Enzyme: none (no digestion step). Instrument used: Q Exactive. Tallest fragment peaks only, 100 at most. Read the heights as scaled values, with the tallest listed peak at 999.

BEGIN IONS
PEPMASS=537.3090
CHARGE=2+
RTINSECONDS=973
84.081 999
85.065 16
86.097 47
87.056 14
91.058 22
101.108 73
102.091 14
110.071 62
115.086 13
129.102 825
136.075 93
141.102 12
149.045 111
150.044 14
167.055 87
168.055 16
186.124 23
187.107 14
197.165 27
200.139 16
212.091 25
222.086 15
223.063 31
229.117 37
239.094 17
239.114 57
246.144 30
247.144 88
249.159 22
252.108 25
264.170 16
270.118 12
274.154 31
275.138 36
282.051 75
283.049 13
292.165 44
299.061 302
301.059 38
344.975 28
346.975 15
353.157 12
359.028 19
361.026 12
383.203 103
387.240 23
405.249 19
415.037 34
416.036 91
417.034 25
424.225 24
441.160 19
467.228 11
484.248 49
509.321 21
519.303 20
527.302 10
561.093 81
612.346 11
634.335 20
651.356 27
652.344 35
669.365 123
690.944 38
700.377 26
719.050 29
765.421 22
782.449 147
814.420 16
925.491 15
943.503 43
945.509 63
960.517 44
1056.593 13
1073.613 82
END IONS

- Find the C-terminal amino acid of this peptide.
  Leucine or isoleucine (L/I).

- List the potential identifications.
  {"KYLGKTHNL": "secure"}

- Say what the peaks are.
  K-NH3 immonium at 84.08 | L/I immonium at 86.10 | N immonium at 87.06 | a1 at 101.11 | H immonium at 110.07 | Y immonium at 136.08 | y2-NH3 at 229.12 | y2 at 246.14 | a2 at 264.17 | b2-H2O at 274.15 | b2-NH3 at 275.14 | b2 at 292.17 | int. THN at 353.16 | y3 at 383.20 | b3-H2O at 387.24 | b3 at 405.25 | y4-NH3 at 467.23 | y4 at 484.25 | y5 at 612.35 | y6-H2O at 651.36 | y6-NH3 at 652.34 | y6 at 669.37 | y7-NH3 at 765.42 | y7 at 782.45 | b8-NH3 at 925.49 | y8 at 945.51 | precursor at 1073.61

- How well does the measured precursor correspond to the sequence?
  Against the calculated m/z of 537.3087, the error is +0.5 ppm.

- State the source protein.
  Transformation/transcription domain-associated protein (TRRAP, Q9Y4A5), residues 2694 to 2702.